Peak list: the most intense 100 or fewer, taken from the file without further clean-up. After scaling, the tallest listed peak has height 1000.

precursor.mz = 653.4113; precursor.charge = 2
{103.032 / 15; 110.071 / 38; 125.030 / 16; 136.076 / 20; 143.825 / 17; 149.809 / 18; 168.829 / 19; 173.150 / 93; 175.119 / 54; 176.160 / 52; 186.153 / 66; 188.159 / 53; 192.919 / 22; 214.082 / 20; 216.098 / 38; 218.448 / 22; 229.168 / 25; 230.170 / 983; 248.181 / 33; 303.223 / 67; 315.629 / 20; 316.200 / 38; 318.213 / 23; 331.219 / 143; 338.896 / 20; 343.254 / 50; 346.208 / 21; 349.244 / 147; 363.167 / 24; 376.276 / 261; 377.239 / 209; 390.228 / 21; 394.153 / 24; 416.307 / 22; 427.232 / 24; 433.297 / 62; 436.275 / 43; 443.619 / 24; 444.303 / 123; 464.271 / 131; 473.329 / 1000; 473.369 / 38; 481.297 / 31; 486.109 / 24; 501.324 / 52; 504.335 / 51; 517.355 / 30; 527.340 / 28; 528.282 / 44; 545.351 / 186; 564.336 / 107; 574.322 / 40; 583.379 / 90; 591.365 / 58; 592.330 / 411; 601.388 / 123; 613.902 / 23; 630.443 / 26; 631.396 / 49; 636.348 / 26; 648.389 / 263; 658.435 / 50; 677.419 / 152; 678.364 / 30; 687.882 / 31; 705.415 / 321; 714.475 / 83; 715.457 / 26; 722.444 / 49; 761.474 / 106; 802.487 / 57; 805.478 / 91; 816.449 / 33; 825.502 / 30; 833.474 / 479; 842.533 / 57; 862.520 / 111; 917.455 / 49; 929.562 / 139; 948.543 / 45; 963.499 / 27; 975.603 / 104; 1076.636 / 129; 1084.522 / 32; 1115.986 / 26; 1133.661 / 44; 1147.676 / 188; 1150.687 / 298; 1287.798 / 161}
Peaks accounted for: y1 +K[TMT6plex] at 376.276, y2 +G at 433.297, y3 +A at 504.335, y4 +S at 591.365, y5 +G at 648.389, y6 +I at 761.474, y7 +T at 862.520, y8 +L at 975.603, b1 +[TMT6plex]-T at 331.219, b2 +L at 444.303, b3 +T at 545.351, b4 +I at 658.435, b5 +G at 715.457, b6 +S at 802.487, b3-H2O at 527.340, a1 at 303.223, a2 at 416.307, a3 at 517.355, a4 at 630.443, tag ion at 230.170
Peptide: [TMT6plex]-TLTIGSAGK[TMT6plex]
Estimated probability: 0.85
Close rivals: [TMT6plex]-TITIGSAGK[TMT6plex] [0.15]
Order not fixed by the main ion series: none

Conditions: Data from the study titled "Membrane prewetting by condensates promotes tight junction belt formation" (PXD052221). Species sampled: Canis lupus familiaris. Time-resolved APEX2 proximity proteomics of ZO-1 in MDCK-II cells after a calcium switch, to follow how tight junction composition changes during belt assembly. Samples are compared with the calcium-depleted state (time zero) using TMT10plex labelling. Experimental condition: strain: MDCK-II. Enzyme used for proteolysis: trypsin. Data were collected on Orbitrap Fusion Lumos.